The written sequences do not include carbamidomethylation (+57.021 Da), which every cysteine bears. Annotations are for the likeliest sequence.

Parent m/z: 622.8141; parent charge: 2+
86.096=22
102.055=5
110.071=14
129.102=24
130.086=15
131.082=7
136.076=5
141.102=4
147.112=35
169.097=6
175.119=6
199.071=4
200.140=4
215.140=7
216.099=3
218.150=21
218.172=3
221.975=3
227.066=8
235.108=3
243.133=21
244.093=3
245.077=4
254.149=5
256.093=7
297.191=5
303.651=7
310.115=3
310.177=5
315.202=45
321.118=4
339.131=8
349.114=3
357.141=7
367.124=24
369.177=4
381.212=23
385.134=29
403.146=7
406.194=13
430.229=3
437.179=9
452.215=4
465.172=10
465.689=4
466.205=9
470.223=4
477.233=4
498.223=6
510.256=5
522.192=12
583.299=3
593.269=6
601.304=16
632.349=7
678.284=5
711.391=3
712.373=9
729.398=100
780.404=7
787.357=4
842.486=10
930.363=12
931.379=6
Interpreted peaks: y1 +K = 147.112; y5 = 632.349; y6 +P = 729.398; y7 +L = 842.486; b2 +ED = 245.077; b4 +GT = 403.146; y1-H2O = 129.102; y1-NH3 = 130.086; y6-H2O = 711.391; y6-NH3 = 712.373; b2-H2O = 227.066; b4-H2O = 385.134; b5-H2O = 498.223; a1 = 102.055; PTNNR internal = 583.299; L/I immonium = 86.096
Proposed peptide: EDGTLPTNNRK
Reliability: 99%
Mods: none | Calculated monoisotopic mass: 1243.6157 Da | Bonds covered: 5 of 10 | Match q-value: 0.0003 | Precursor neutral mass: 1243.614 Da | Order not fixed by the main ion series: E1-D2, G3-T4, T7-R10

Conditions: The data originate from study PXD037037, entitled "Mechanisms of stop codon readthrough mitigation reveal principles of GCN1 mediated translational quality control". The study covers Caenorhabditis elegans and Homo sapiens. Proteolysis: trypsin. Instrument: Q Exactive HF, HCD.